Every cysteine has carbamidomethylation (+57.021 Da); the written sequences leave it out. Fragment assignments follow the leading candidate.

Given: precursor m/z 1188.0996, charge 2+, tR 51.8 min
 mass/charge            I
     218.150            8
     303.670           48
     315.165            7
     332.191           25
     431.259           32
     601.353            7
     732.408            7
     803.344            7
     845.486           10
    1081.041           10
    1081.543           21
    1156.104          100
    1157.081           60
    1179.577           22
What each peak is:
* 218.150 = y2
* 315.165 = y3-NH3
* 332.191 = y3
* 431.259 = y4
* 601.353 = y6
* 732.408 = y7
* 845.486 = y8
* 1081.041 = y19++
* 1081.543 = y19++ isotope
* 1179.577 = precursor-NH3++
Matches:
  VDGQELLVM[Oxidation]REEDIMAVVNAK - 85%
Precursor mass error: -1.1 ppm | Matched intensity: 41% | Bonds covered: 7 of 20 | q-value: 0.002 | Source protein: Co-chaperonin GroES (groES, Q9ZFE1) | Residues the ladder does not order: V1-D2, G3-D13, A16-V17, A20-K21

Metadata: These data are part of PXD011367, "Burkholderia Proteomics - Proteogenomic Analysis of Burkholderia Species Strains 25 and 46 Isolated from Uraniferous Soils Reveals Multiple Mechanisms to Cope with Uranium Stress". Sample species: Burkholderia sp. H5.7(2011). Proteolysis: trypsin. The experiment used Q Exactive as its mass spectrometer.